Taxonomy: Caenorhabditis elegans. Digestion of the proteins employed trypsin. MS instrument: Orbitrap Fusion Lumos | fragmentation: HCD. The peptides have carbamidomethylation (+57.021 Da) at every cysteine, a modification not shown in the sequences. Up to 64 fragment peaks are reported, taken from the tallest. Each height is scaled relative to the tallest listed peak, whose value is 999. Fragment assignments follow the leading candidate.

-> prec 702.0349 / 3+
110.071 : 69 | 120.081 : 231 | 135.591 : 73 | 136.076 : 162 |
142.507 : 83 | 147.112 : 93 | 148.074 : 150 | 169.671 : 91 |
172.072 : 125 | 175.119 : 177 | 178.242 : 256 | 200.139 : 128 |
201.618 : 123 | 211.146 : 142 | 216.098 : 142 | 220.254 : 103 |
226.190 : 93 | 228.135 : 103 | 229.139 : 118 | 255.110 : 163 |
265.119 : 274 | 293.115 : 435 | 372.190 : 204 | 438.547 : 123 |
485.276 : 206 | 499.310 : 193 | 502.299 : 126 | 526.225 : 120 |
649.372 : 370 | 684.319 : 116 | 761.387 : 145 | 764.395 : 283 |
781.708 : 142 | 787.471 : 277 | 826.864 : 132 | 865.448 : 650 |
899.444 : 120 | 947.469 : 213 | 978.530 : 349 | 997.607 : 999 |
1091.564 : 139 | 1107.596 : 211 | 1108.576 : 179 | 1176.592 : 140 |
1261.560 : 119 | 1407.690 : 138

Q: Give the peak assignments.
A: 175.12 is y1 +R, 502.30 is y4 +EVV, 649.37 is y5 +F, 764.40 is y6 +D, 865.45 is y7 +T, 978.53 is y8 +L, 1407.69 is y12, 372.19 is b4, 485.28 is b5 +L, 255.11 is b3-H2O, 1108.58 is b11-H2O, 120.08 is immonium F

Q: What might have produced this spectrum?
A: GTNVLVIGNEELTDFEVVR [99%]

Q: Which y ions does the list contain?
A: y1, y4, y5, y6, y7, y8 and y12.